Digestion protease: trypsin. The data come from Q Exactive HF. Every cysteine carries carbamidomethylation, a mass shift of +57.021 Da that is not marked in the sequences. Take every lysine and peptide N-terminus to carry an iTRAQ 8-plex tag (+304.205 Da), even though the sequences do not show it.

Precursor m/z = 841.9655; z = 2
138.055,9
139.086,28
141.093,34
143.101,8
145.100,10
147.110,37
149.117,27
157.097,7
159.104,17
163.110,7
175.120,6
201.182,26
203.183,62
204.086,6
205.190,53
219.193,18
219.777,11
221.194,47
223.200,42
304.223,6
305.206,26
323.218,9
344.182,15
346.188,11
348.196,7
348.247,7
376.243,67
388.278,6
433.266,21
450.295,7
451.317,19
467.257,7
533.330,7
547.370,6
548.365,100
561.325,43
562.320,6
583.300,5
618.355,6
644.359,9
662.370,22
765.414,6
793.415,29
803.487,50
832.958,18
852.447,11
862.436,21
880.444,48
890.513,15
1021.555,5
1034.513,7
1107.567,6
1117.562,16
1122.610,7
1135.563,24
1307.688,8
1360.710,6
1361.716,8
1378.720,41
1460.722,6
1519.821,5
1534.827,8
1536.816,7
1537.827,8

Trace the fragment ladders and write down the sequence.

The neutral mass is 1681.916 Da for the 2+ precursor at m/z 841.9655.

Beginning at water plus a proton (19.018), read the y ions from the C-terminus:
y1 451.317: +432.299 = K(+304.21)
y2 548.365: +97.048 = P
y? 803.487: +255.122 = unidentified residues
y? 890.513: +87.026 = S
y? 1021.555: +131.042 = M
y? 1122.610: +101.055 = T
y? 1307.688: +185.078 = a gap that could be A + N, or G + Q
Beyond the last y ion, up to the whole peptide (MH+): 375.24 = A with the terminal +304.21

Start at 1.007 (a proton) and follow the b series from the N-terminus:
b1 376.243: +375.236 = A with the terminal +304.21
b2 433.266: +57.023 = G
b3 561.325: +128.059 = Q
b4 662.370: +101.045 = T
b5 793.415: +131.045 = M
b6 880.444: +87.029 = S
b8 1034.513: +154.069 = a gap that could be G + P
b9 1135.563: +101.050 = T
Whole peptide (MH+, less water) minus the last b ion: 529.35 = a gap that could be K(+304.21) + P

Sequence with mass gaps: AGQTMS<154.069>TPK.

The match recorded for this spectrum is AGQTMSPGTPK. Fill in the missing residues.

154.069 = PG (calculated 154.074)
Calculated mass 1681.928 Da; observed 1681.916 Da.

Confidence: firm, 99%
Fragment matches:
348.247: a1
376.243: b1
433.266: b2
451.317: y1
533.330: a3
548.365: y2
561.325: b3
644.359: b4-H2O
662.370: b4
765.414: a5
793.415: b5
803.487: y5
832.958: parent-H2O++
852.447: a6
862.436: b6-H2O
880.444: b6
890.513: y6
1021.555: y7
1034.513: b8
1107.567: a9
1117.562: b9-H2O
1122.610: y8
1135.563: b9
1307.688: y10